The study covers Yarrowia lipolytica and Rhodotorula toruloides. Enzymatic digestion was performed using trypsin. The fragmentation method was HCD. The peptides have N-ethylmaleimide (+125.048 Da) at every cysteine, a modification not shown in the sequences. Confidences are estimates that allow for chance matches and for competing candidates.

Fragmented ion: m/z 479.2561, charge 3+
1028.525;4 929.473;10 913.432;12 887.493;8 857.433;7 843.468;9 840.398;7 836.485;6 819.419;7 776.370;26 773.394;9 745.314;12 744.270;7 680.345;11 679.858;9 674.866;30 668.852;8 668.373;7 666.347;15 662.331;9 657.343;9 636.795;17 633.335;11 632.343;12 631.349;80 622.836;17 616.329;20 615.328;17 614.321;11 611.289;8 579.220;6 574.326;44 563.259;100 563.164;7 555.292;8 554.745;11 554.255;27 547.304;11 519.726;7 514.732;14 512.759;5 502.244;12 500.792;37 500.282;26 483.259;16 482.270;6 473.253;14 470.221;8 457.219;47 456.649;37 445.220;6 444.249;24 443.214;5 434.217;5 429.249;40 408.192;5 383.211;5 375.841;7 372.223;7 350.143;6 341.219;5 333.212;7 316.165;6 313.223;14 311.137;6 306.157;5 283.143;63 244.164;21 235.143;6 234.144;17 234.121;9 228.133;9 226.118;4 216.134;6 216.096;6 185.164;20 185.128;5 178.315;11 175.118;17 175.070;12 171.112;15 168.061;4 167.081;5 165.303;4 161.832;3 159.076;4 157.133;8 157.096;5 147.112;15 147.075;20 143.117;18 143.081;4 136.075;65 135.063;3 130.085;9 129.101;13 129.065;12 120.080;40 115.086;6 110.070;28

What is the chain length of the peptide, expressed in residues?
13 residues.

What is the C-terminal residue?
That is lysine (K).

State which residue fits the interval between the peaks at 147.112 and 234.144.
The gap equals 87.032 and corresponds to serine (S), which has a residue mass of 87.032.

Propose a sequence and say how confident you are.
  SSNFLSRPVDVSK (prob. 99%)

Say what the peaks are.
y1 147.112 | y2 234.144 | y3 333.212 | y5 547.304 | y8 887.493 | y8 2+ 444.249 | y9 2+ 500.792 | y10 2+ 574.326 | y11 2+ 631.349 | y12 2+ 674.866 | b2 175.070 | y1-H2O 129.101 | y1-NH3 130.085 | y2-H2O 216.134 | y11-NH3 2+ 622.836 | y12-NH3 2+ 666.347 | a2 147.075 | precursor-H2O 3+ 473.253 | imm F 120.080

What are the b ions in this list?
b2.